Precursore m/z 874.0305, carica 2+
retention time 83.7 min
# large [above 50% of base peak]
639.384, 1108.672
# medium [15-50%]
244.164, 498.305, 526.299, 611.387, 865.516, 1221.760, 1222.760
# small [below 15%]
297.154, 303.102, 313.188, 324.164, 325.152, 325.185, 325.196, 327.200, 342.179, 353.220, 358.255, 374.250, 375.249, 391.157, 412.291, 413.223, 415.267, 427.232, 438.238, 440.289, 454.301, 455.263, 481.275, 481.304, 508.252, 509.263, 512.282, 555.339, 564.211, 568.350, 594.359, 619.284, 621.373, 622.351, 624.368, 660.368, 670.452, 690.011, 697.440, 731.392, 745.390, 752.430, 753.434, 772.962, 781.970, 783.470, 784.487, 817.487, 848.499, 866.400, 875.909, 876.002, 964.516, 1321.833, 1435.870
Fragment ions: 244.164 -> y2 +PK | 670.452 -> y6 | 784.487 -> y7 +N | 1108.672 -> y10 +PNI | 1221.760 -> y11 +L | 611.387 -> y11²⁺ | 781.970 -> y15²⁺ | 817.487 -> y16²⁺ +A | 313.188 -> b3 +IAQ | 427.232 -> b5 +GG | 526.299 -> b6 +V | 639.384 -> b7 +L | 440.289 -> y8-H2O²⁺ | 772.962 -> y15-H2O²⁺ | 621.373 -> b7-H2O | 622.351 -> b7-NH3 | 498.305 -> a6 | 865.516 -> prec-NH3²⁺ | 325.185 -> internal-LPN | 342.179 -> internal-NIN | 1222.760 -> y11+i
Sequence: IAQGGVLPNINSLLLPK
Certainty: confident
Modified residues: none; Elemental formula: C80H139N21O22; Matched intensity: 62%; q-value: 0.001; Neutral mass: 1746.046 Da; Termini: one end was not made by the enzyme; Residues whose order the peaks leave open: P8-I10, S12-L15, P16-K17

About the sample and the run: Species: Adineta vaga. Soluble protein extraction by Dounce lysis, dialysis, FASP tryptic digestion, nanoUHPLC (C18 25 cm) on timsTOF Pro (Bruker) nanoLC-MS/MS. The sample: material: whole animal soluble protein extract. Proteolysis was carried out with trypsin. For these measurements the instrument was timsTOF Pro.